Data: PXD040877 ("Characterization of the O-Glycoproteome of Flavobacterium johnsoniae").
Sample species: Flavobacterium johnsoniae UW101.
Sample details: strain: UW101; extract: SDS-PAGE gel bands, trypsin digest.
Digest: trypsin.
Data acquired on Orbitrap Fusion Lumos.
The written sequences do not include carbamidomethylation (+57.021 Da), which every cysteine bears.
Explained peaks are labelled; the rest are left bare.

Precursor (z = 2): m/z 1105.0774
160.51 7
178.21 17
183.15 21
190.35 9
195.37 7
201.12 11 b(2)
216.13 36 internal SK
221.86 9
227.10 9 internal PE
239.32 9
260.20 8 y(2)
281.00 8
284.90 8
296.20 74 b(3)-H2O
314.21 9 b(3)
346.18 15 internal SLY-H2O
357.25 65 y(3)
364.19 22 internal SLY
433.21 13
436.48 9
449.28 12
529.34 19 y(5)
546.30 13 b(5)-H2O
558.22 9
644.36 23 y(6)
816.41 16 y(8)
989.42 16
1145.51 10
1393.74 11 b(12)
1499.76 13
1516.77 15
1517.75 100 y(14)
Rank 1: ISLYSKPEYLAQGDN(+0.98)ATPIK (confidence 90%)
Mods: deamidation on N15; Cleavages seen: 8 of 19